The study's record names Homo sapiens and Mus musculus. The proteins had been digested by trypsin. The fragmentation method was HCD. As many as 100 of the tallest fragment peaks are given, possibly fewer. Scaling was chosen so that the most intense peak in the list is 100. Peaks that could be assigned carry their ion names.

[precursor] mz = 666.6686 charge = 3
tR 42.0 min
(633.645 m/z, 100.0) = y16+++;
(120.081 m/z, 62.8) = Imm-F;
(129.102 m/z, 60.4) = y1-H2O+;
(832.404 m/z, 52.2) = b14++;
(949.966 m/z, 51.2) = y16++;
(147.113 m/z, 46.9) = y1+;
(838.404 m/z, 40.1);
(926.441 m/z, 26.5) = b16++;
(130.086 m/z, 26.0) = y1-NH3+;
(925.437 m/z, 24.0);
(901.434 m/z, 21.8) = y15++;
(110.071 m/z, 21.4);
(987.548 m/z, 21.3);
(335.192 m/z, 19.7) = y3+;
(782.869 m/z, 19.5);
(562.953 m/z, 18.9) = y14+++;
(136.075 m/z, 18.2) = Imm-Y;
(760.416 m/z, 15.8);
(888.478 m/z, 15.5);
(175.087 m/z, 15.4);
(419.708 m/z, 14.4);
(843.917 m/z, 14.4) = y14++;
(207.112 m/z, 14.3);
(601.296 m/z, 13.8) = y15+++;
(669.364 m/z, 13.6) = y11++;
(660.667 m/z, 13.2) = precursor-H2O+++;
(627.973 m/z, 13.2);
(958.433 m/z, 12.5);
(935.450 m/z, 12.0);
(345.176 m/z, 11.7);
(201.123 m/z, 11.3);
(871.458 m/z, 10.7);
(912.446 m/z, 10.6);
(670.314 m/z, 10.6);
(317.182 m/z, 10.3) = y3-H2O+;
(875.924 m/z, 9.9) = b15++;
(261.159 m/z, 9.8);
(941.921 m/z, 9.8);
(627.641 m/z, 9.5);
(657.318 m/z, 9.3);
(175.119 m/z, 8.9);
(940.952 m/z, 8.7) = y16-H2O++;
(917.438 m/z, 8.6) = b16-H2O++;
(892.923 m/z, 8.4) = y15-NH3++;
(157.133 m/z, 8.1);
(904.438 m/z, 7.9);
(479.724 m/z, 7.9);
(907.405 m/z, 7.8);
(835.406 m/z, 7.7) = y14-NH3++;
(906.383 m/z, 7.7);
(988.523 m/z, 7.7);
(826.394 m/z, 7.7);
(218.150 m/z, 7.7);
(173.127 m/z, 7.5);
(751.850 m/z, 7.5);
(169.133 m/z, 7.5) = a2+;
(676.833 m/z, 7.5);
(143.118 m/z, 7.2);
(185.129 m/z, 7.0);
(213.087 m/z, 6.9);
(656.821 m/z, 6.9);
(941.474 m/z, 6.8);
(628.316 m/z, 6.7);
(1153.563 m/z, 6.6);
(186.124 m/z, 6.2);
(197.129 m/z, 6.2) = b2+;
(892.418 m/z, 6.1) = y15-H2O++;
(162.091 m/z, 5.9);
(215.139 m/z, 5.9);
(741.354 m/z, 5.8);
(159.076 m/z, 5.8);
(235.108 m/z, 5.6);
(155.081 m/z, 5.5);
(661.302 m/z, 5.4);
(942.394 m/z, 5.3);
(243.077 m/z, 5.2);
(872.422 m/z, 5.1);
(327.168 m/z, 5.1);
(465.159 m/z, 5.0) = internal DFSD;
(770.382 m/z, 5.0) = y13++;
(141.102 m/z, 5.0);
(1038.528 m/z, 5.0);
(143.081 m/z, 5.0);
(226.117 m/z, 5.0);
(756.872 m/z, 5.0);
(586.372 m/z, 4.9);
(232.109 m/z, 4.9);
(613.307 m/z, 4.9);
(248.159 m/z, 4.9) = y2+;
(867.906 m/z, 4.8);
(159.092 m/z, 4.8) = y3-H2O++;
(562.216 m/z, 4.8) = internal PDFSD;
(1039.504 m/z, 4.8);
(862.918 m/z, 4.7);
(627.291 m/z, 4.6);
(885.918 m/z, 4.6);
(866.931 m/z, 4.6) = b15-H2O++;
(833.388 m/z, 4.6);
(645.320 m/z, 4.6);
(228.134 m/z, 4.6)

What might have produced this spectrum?
VPDFSDYRRAEVLDSTK (confidence 0.99)